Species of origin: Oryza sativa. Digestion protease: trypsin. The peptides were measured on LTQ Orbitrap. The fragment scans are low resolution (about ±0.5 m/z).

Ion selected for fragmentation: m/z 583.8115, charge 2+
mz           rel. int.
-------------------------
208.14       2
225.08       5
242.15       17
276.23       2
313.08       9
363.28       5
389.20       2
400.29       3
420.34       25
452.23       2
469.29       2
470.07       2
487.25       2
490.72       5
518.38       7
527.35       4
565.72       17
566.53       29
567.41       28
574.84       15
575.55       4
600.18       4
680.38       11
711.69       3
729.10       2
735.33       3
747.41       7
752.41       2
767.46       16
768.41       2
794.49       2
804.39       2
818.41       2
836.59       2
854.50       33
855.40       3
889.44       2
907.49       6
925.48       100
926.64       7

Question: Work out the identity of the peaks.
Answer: b(2)-NH3 at 225.08 | b(2) at 242.15 | y(2) at 276.23 | b(3) at 313.08 | y(3) at 363.28 | b(4) at 400.29 | y(4) at 420.34 | b(5)-H2O at 469.29 | b(5) at 487.25 | y(10)^2+ at 527.35 | parent-H2O^2+ at 574.84 | y(6) at 680.38 | b(7) at 747.41 | y(7) at 767.46 | y(7) M+1 at 768.41 | b(8) at 804.39 | y(8) at 854.50 | y(8) M+1 at 855.40 | y(9)-H2O at 907.49 | y(9) at 925.48 | y(9) M+1 at 926.64

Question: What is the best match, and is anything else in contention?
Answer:
1) LQASSLFGSTR [confident]

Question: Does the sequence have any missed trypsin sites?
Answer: No missed sites.

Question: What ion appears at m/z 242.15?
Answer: m/z 242.15 is due to b(2), that is, the first 2 residues (LQ), charge 1+.

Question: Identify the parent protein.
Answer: THO complex subunit 2 (P0413C03.13, Q5JLC8), residues 748 to 758 (not unique: other genes encoding it, 2).

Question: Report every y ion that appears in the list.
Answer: y2, y3, y4, y6, y7, y8, y9 and y10.